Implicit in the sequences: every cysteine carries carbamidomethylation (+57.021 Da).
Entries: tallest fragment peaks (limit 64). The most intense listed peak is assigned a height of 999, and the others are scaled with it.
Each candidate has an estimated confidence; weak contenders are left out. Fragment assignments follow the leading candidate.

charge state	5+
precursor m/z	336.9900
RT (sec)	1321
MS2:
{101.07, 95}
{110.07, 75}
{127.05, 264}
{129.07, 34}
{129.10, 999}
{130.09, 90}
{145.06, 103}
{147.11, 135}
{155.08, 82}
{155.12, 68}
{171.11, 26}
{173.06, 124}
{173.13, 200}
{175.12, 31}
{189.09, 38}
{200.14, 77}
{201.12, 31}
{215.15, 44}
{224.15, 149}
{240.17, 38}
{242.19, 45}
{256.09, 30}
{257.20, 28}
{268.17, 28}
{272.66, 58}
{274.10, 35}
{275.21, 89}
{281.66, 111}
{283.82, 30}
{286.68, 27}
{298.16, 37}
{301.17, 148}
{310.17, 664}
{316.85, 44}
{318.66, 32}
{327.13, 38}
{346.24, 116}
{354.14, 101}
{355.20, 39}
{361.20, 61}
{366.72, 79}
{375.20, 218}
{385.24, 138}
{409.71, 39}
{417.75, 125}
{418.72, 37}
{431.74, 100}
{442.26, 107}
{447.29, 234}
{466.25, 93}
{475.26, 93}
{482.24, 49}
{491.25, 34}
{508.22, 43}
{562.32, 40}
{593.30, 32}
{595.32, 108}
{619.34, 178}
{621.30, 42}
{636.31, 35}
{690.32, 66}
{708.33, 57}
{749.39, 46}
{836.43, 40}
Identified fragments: y1 +K 147.11, y2 +K 275.21, y3 +A 346.24, y4 +T 447.29, y4(2+) 224.15, y5 +D 562.32, y5(2+) 281.66, y6 +G 619.34, y6(2+) 310.17, y7(2+) +I 366.72, b2 +IK 242.19, b5 +SEH 595.32, b5(2+) 298.16, b7 +PG 749.39, b7(2+) 375.20, b8(2+) +L 431.74, b9(2+) +S 475.26, y1-18 129.10, y1-17 130.09, y2-18 257.20, y4-18(2+) 215.15, y5-18(2+) 272.66, y6-18(2+) 301.17, b9-18(2+) 466.25, int. GD-28 145.06, int. PG 155.08, int. GL 171.11, int. GD 173.06, int. LS-28 173.13, int. AK 200.14, int. LS 201.12, int. GDT-18 256.09, int. PGL 268.17, int. GDT 274.10, int. SEH 354.14, int. PGLS 355.20, int. KSEH 482.24, immonium H 110.07
Top hit: IKSEHPGLSIGDTAKK
Chance of being right: 0.90
Modifications: none
Molecular formula: C73H125N21O24
Monoisotopic mass: 1679.9206 Da
Error: -4.2 ppm
Intensity explained: 75%
Protein match: High mobility group protein B2 (HMGB2, P26583)

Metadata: The origin of the sample is Homo sapiens. The sample: strain: K562; material: cytoplasmic fraction; extract: total protein; method: nanoLC-MS/MS Q Exactive Plus, data-dependent. Proteins were cut into peptides with trypsin. Fragmentation used: HCD.